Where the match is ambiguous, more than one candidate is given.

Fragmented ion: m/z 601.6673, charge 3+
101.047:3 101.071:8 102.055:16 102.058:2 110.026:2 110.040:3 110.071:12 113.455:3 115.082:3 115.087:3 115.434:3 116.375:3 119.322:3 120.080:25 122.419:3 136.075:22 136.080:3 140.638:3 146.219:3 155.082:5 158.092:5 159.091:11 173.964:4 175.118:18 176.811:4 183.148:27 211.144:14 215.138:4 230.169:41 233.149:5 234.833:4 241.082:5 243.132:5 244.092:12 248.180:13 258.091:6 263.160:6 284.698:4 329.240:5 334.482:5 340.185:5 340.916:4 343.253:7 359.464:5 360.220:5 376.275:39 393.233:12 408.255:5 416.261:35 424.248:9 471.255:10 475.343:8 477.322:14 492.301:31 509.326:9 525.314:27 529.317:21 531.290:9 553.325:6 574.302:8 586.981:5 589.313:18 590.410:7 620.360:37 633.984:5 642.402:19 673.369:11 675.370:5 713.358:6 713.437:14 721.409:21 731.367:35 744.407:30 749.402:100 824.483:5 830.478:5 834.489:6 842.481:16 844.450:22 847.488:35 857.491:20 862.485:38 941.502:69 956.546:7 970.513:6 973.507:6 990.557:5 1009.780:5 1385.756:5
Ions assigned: y1 +R at 175.118, y4 +GAL at 416.261, y5 +D at 531.290, y7 +EA at 731.367, y8 +L at 844.450, y9 +P at 941.502, y9++ at 471.255, b1 +[+229.1629]-Y at 393.233, b2 +V at 492.301, b3 +Q at 620.360, b4 +E at 749.402, b5 +L at 862.485, y1-NH3 at 158.092, y7-H2O at 713.358, a4 at 721.409, a5 at 834.489, int ADG at 244.092, int ELP at 340.185, imm Q at 101.071, imm E at 102.055, imm Y at 136.075, intact tag at 230.169
Suggested sequence: [+229.1629]-YVQELPLEADGALR (99%)
Mods: a TMT 6/10/11-plex tag on the N-terminus | Chemical formula: C78[13C]4H132N19[15N]O25 | Calculated monoisotopic mass: 1801.9777 Da | Backbone bonds with an ion: 10 of 13 | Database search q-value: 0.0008 | Species: Felis catus | Measured neutral mass: 1801.980 Da | Order not fixed by the main ion series: E8-A9, G11-L13

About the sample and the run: The sample originates from Felis catus. Sample details: material: kidney cortex. Digestion was done with trypsin. Mass spectrometer used: Orbitrap Fusion Lumos.